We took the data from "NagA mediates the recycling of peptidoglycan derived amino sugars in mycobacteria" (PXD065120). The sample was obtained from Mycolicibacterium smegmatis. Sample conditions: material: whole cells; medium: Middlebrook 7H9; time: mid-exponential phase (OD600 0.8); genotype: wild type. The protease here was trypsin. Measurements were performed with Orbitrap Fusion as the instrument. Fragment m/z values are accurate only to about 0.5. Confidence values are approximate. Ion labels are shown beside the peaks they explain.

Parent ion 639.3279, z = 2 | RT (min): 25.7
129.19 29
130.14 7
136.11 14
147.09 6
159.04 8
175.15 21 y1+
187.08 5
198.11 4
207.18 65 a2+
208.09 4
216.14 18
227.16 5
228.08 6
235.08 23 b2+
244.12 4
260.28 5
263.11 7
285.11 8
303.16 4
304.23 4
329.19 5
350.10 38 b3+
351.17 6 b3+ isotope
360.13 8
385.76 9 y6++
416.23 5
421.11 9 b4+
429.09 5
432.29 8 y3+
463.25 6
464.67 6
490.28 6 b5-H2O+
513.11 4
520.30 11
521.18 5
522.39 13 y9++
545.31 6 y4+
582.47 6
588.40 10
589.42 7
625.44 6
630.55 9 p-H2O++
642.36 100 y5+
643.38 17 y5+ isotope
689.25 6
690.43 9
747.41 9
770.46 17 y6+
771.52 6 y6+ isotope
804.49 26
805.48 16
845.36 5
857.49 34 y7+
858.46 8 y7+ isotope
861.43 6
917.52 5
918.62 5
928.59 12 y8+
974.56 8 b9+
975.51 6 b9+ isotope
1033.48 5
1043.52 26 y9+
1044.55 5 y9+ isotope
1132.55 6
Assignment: SFDASKPIQER, near certain
Mods: none; Formula: C55H88N16O19; Theoretical neutral mass: 1276.6412 Da; Matched intensity: 58%; Backbone bonds with an ion: 9 of 10; Species: Mycolicibacterium smegmatis